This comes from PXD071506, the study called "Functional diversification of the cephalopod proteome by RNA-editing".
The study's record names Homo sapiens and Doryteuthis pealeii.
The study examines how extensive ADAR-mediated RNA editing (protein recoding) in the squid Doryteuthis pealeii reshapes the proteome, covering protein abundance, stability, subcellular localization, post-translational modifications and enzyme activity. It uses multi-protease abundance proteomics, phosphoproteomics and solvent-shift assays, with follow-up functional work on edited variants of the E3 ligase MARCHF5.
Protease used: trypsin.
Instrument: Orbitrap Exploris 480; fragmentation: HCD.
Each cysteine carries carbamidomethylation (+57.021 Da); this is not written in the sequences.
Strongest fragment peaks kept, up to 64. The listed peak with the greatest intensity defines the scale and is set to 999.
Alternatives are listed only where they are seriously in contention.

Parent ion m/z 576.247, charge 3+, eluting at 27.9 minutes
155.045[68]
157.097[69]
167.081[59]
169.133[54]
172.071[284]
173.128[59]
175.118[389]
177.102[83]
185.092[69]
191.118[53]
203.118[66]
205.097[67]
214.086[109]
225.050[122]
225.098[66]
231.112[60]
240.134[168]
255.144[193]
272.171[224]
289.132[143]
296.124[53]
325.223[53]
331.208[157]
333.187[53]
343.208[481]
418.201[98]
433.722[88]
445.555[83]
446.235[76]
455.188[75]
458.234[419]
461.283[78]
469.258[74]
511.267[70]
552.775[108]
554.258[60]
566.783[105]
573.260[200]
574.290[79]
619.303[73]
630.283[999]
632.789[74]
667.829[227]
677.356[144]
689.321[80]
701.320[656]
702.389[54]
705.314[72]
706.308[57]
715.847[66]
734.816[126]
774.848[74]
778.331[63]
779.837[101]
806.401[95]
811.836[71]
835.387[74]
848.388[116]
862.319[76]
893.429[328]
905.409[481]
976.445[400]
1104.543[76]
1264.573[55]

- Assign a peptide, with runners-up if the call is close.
  NGSGM(ox)CKAGFAGDDAPR
Match confidence: 99%

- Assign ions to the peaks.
  155.045 = b(2)-17; 172.071 = b(2); 175.118 = y(1); 177.102 = int GF-28; 205.097 = int GF; 255.144 = y(2)-17; 272.171 = y(2); 289.132 = int CK; 343.208 = y(3); 458.234 = y(4); 552.775 = y(11)(2+); 573.260 = y(5); 630.283 = y(6); 632.789 = y(12)(2+); 701.320 = y(7); 706.308 = y(13)(2+); 734.816 = y(14)(2+); 778.331 = y(15)(2+); 848.388 = y(8); 862.319 = b(9)-17; 905.409 = y(9); 976.445 = y(10); 1104.543 = y(11); 1264.573 = y(12)

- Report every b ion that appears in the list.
  b2.

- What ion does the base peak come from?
  It is y(6) at m/z 630.283: the last 6 residues (GDDAPR), charge 1+.